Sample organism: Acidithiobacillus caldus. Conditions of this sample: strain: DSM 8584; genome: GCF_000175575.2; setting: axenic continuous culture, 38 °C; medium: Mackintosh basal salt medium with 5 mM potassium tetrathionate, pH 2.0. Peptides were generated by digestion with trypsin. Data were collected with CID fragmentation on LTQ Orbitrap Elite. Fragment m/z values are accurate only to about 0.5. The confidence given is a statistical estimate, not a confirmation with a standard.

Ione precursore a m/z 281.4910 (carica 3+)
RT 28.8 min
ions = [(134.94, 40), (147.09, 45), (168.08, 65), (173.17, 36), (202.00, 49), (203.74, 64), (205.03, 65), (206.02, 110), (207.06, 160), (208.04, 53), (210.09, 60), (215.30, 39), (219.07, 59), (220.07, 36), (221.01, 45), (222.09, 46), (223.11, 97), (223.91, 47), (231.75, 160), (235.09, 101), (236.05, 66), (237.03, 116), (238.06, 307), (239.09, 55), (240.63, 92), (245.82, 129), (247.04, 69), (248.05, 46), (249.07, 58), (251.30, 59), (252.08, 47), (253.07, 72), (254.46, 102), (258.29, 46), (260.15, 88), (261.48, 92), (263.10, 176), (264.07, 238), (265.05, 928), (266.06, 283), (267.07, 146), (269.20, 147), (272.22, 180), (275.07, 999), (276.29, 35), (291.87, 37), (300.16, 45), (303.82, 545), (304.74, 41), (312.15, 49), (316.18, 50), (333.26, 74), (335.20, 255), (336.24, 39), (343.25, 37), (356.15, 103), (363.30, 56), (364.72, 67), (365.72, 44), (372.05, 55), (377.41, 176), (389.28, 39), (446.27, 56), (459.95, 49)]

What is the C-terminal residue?
Lysine, K.

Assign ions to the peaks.
y6 2+	303.82
y3	335.20
b5-H2O 2+	245.82
b2	237.03
y2-H2O	260.15
y1	147.09

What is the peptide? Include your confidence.
* VHLSAGMK	highly likely

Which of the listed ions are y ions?
y1, y3 and y6.